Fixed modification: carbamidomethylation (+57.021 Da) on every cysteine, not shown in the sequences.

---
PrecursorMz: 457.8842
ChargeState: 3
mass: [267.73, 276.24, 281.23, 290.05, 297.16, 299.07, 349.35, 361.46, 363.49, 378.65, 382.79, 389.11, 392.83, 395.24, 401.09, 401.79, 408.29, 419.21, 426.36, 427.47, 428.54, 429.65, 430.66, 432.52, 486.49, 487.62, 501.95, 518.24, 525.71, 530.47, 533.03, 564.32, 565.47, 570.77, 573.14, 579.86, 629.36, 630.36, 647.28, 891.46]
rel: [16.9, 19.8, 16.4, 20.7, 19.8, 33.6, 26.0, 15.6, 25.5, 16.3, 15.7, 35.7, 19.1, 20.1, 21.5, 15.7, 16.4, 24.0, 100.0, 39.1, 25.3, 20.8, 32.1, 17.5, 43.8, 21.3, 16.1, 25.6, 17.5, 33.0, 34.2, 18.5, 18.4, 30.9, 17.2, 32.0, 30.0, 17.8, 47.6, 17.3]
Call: KHTNDEEEIEK
Probability: 0.99
Chemical formula: C56H90N16O24; Intensity explained: 20%; Backbone bonds with an ion: 6 of 10; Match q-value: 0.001; Source protein: Pre-rRNA-processing protein ESF1 (ESF1, Q06344); Residues: 472-482; Taxon: Saccharomyces cerevisiae
Annotated peaks: 276.24 y2; 389.11 y3; 518.24 y4; 647.28 y5; 891.46 y7; 299.07 b5^2+; 363.49 b6^2+

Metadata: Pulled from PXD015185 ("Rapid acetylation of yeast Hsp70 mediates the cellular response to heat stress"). The sample material stems from Saccharomyces cerevisiae. Digest: trypsin. Fragment m/z values are accurate only to about 0.5.